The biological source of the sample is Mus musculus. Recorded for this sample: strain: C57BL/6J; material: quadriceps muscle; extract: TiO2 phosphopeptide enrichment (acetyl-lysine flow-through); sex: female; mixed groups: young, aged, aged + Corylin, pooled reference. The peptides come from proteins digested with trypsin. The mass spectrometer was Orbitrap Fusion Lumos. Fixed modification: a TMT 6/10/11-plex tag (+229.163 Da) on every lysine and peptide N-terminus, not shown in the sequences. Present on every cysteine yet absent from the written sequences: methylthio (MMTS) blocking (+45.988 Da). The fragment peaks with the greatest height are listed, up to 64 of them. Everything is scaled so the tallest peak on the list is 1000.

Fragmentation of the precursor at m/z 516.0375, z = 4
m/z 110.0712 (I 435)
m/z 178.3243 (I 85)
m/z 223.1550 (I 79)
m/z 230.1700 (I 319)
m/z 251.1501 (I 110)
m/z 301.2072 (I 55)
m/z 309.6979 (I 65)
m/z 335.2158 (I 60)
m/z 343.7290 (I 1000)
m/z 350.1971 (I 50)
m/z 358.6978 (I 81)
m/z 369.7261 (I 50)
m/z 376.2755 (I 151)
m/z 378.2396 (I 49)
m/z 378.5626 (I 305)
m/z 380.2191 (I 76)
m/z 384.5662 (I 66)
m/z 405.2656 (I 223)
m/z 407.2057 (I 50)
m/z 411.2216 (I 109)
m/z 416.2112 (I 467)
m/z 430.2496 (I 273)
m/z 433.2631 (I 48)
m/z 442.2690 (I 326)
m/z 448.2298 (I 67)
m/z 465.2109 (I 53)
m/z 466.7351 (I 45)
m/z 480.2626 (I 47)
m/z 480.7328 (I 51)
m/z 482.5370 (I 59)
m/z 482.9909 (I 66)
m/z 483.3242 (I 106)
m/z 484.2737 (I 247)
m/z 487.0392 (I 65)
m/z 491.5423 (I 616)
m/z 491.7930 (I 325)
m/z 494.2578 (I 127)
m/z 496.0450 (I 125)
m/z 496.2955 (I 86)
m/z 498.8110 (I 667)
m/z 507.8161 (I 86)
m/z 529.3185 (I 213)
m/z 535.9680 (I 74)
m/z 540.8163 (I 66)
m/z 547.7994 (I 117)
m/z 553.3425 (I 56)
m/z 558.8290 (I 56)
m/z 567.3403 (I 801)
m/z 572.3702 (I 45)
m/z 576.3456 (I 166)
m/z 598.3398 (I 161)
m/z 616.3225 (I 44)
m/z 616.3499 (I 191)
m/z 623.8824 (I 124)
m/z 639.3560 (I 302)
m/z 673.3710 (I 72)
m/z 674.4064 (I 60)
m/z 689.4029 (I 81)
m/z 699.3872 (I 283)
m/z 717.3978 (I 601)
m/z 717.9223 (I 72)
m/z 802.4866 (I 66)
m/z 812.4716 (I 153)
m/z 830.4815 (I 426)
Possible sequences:
1. AEVSTIHLQS[+79.9663]PGRK, 0.99
Formula: C81[13C]8H152N23[15N]2O28P; Calculated monoisotopic mass: 2060.1185 Da; Precursor mass error: +1.1 ppm; Backbone bonds with an ion: 10 of 13; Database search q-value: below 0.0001; Protein: Synemin (Synm, Q70IV5); Taxon: Mus musculus; Neutral mass: 2060.121 Da; Order not fixed by the main ion series: Q9-S10, P11-R13
Assigned peaks: 110.07 -> Imm-H; 223.16 -> internal IH-CO; 230.17 -> intact tag; 251.15 -> internal IH; 301.21 -> b1; 335.22 -> y4-NH3^2; 343.73 -> y4^2; 376.28 -> y1; 378.24 -> y5-H3PO4^2; 411.22 -> y8^3; 430.25 -> b2; 442.27 -> y6-H3PO4^2; 484.27 -> b7^2; 491.54 -> p-H3PO4^4; 491.79 -> p-H3PO4^4 iso1; 498.81 -> y7-H3PO4^2; 529.32 -> b3; 540.82 -> b8^2; 547.80 -> y7^2; 567.34 -> y8-H3PO4^2; 572.37 -> y3-NH3; 598.34 -> b4-H2O; 616.32 -> y8^2; 616.35 -> b4; 623.88 -> y9-H3PO4^2; 639.36 -> b10-H3PO4^2; 674.41 -> y10-H3PO4^2; 689.40 -> a5; 699.39 -> b5-H2O; 717.40 -> b5; 717.92 -> y11-H3PO4^2; 802.49 -> a6; 812.47 -> b6-H2O; 830.48 -> b6